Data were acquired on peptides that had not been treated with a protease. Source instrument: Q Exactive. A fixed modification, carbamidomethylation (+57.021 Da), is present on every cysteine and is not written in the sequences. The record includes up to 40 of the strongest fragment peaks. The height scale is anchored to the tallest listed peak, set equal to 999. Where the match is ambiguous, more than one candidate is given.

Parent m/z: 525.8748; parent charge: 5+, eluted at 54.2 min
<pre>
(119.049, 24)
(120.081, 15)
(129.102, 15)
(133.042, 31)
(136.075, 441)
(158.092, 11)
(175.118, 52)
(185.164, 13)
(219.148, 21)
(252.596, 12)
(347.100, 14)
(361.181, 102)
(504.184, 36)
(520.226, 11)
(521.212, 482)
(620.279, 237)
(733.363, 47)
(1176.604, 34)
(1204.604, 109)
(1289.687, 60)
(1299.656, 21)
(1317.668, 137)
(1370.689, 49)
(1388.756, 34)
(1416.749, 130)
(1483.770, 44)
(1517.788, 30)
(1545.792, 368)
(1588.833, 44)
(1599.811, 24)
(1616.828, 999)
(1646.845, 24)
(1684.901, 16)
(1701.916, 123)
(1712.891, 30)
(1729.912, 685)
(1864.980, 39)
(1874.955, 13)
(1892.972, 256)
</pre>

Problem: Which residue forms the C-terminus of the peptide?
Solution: R (arginine).

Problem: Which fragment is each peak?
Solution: y1 at 175.118; y3 at 361.181; y4 at 521.212; y5 at 620.279; y6 at 733.363; b10 at 1204.604; b12 at 1416.749; b13 at 1545.792; b14 at 1616.828; b15 at 1729.912; b16 at 1892.972; y1-NH3 at 158.092; y4-NH3 at 504.184; y4-NH3++ at 252.596; b14-NH3 at 1599.811; b16-H2O at 1874.955; a2 at 219.148; a10 at 1176.604; a12 at 1388.756; a13 at 1517.788; a14 at 1588.833; a15 at 1701.916; a16 at 1864.980; int CGE at 347.100; imm F at 120.081; imm C(cam) at 133.042; imm Y at 136.075

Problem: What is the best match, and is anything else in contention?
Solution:
* FVKQHLCGPHLVEALYLVCGER (confidence 99%)

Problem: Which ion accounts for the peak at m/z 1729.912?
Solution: Assignment for m/z 1729.912: b15, i.e. the first 15 residues (FVKQHLCGPHLVEAL), charge 1+.

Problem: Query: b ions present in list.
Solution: b10, b12, b13, b14, b15 and b16.

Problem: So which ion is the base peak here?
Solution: Identity of m/z 1616.828: b14 - the first 14 residues (FVKQHLCGPHLVEA), charge 1+.